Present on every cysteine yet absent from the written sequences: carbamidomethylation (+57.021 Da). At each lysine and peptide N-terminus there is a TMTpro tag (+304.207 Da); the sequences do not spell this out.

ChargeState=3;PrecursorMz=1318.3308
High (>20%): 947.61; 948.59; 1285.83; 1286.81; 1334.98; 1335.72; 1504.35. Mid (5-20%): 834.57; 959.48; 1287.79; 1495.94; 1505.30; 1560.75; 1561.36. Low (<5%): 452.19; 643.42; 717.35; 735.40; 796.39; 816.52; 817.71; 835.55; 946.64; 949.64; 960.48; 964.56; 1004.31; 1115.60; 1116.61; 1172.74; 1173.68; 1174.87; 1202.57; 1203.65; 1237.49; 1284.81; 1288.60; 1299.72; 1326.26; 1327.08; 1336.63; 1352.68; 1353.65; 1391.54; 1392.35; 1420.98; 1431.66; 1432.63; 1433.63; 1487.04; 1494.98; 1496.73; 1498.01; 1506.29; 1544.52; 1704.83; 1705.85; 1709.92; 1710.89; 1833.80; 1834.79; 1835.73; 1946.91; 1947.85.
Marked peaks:
m/z 796.39: y7
m/z 959.48: y8
m/z 1115.60: y10
m/z 1202.57: y11
m/z 1431.66: y13
m/z 1704.83: y15
m/z 1833.80: y16
m/z 1946.91: y17
m/z 1334.98: y24^2
m/z 834.57: b5
m/z 947.61: b6
m/z 1172.74: b8
m/z 1285.83: b9
m/z 643.42: b9^2
m/z 816.52: b5-H2O
m/z 817.71: b5-H2O M+1
m/z 835.55: b5 M+1
m/z 948.59: b6 M+1
m/z 960.48: y8 M+1
m/z 1116.61: y10 M+1
m/z 1203.65: y11 M+1
m/z 1286.81: b9 M+1
m/z 1432.63: y13 M+1
m/z 1705.85: y15 M+1
m/z 1947.85: y17 M+1
Best match: DITTVIPQIPPDNANIIECIDNSGVYTNEYGGR
Conf.: 99%
Modifications: only the fixed ones; Calculated monoisotopic mass: 3951.9485 Da; Mass error: +5.6 ppm; Source protein: Desmoglein-1 (DSG1, Q02413); Neutral mass: 3951.971 Da

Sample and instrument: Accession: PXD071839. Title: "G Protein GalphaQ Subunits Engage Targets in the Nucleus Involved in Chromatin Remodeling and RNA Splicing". Organism: Homo sapiens. Conditions of this sample: strain: HEK293A; material: cells; extract: streptavidin pulldown of biotinylated proteins; multiplexed conditions: Galphaq(Q209L)-TurboID, Galphaq(wild type)-TurboID, TurboID-CaaX control. Digest: trypsin. Run on Orbitrap Fusion, fragmented with CID. Fragment masses are of low resolution, good to about 0.5 m/z.